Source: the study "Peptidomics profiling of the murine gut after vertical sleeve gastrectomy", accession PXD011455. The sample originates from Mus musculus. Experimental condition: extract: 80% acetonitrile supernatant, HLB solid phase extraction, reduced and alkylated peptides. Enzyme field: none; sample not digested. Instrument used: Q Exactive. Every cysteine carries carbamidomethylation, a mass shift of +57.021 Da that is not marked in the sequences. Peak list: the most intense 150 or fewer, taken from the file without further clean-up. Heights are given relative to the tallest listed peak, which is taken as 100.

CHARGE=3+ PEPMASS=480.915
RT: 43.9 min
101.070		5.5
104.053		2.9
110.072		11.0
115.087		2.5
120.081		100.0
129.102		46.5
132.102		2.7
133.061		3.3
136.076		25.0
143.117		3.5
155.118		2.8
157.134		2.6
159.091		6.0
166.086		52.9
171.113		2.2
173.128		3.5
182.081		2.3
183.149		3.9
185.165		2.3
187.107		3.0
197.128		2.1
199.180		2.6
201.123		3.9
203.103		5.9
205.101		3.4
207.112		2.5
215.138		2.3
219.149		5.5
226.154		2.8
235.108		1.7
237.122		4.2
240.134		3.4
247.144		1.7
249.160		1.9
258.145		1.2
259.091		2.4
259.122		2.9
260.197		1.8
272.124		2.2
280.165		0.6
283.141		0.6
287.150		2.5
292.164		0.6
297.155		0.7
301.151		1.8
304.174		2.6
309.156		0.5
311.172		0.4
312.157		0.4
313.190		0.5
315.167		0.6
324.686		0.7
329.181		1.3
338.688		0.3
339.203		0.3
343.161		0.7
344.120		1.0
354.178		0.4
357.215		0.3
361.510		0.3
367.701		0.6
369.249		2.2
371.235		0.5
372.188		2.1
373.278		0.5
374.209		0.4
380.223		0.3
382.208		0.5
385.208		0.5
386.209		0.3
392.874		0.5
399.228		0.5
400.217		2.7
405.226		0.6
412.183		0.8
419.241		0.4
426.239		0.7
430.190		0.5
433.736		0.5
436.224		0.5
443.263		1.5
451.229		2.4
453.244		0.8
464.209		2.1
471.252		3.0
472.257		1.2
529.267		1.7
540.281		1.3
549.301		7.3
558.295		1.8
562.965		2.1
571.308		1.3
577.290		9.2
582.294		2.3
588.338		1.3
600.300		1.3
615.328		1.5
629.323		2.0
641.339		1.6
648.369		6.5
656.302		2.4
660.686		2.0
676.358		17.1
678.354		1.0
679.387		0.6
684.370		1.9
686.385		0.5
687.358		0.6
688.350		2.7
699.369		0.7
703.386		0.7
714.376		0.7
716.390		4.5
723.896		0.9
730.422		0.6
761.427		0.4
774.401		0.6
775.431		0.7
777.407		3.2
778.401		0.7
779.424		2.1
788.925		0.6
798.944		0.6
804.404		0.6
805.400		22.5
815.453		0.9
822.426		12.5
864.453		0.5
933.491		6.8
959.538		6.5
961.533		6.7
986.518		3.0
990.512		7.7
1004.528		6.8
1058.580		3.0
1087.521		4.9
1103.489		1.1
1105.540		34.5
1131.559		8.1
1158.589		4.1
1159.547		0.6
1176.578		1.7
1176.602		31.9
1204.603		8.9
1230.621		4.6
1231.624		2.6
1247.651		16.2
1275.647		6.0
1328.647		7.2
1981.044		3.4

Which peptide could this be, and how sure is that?
FRCLVEKGDVAF
Probability correct: 99%

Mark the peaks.
F immonium at 120.081; internal-VA-CO at 143.117; y1 at 166.086; internal-VA at 171.113; y2 at 237.122; internal-EK-H2O at 240.134; internal-EK at 258.145; internal-GDV at 272.124; b2-NH3 at 287.150; internal-EKG-H2O at 297.155; internal-KGD at 301.151; b2 at 304.174; internal-EKG at 315.167; b5 2+ at 338.688; internal-VEK-H2O at 339.203; internal-GDVA at 343.161; internal-VEK at 357.215; internal-KGDV at 400.217; internal-EKGD at 430.190; b3 at 464.209; b4 at 577.290; b11-H2O 2+ at 629.323; b5 at 676.358; a6 at 777.407; b6 at 805.400; y8 at 864.453; b7 at 933.491; b8 at 990.512; b9-H2O at 1087.521; b9 at 1105.540; b10 at 1204.603; a11 at 1247.651; b11 at 1275.647

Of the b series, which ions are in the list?
b2, b3, b4, b5, b6, b7, b8, b9, b10 and b11.